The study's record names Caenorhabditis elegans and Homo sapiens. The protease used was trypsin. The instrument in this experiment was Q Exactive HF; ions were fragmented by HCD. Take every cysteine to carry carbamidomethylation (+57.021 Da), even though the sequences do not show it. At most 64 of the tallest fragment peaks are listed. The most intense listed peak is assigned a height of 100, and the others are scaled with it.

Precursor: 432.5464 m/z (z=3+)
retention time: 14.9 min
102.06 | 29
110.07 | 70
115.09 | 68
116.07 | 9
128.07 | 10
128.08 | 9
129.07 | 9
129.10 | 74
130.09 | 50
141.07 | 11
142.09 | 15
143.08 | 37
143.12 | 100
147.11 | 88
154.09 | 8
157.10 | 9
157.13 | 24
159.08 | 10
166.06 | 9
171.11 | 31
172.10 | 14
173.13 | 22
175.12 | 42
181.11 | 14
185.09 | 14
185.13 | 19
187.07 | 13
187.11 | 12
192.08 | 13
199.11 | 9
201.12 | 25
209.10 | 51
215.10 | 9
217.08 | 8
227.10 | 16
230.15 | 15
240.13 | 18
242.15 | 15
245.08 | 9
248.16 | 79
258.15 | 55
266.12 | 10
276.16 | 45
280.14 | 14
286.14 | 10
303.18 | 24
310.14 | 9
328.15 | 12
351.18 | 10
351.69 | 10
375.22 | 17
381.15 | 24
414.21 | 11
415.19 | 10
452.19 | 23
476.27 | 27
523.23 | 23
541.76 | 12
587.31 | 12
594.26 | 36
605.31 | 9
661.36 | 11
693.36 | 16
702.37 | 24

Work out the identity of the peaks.
147.11 -> y1; 276.16 -> y2; 375.22 -> y3; 476.27 -> y4; 605.31 -> y5; 702.37 -> y6; 351.69 -> y6(2+); 541.76 -> y9(2+); 143.08 -> b2; 351.18 -> b4; 594.26 -> b6; 129.10 -> y1-H2O; 130.09 -> y1-NH3; 258.15 -> y2-H2O; 587.31 -> y5-H2O; 115.09 -> a2; 280.14 -> int(AAH); 310.14 -> int(PET-H2O); 328.15 -> int(PET); 381.15 -> int(HQD); 452.19 -> int(AHQD); 102.06 -> immonium E; 110.07 -> immonium H

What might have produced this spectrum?
  AAAHQDPETVEK 99%

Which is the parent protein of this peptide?
Major facilitator superfamily (MFS) profile domain-containing protein (mct-3, Q93896, Caenorhabditis elegans), residues 12 to 23.

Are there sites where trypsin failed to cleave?
Missed sites: 0.